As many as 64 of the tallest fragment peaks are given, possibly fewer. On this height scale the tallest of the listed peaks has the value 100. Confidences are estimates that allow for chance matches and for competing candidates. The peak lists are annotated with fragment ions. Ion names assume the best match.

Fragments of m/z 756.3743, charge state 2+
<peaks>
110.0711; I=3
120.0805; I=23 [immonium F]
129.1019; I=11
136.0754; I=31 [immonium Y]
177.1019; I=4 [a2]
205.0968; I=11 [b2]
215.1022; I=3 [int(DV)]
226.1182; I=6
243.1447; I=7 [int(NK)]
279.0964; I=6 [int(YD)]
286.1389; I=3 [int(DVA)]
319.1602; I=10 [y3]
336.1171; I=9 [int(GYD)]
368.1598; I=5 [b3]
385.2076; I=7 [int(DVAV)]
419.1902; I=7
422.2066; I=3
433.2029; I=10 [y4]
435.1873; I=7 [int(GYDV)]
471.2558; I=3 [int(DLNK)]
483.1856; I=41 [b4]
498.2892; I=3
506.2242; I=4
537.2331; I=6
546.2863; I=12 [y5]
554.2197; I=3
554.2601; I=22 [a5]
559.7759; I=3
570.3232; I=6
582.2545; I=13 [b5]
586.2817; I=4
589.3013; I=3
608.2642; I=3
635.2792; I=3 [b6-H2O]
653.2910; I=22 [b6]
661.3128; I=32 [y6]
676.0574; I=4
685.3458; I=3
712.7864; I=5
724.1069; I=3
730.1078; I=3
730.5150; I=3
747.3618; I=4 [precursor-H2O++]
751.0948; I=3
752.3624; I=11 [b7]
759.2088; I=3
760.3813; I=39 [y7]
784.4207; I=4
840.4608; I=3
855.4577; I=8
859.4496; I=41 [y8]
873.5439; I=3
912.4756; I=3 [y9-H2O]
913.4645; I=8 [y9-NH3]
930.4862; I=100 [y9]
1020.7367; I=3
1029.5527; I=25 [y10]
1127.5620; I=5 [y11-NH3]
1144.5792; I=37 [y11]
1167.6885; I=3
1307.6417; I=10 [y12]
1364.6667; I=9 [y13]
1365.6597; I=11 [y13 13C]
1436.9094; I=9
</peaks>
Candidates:
- FGYDVAVVDLNKDG (very strong, 99%)
Modified residues: none; Mass error: +2.4 ppm; Cleavages seen: 11 of 13; Protein match: Integrin alpha-6 (ITGA6, E1BFQ6); Residues: 355-368; Neutral mass: 1510.734 Da; Stretches of unproven order: K12-G14

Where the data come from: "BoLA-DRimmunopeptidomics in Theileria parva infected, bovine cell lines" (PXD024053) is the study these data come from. The sample originates from Bos taurus. The analysis was done without digesting the sample with a protease.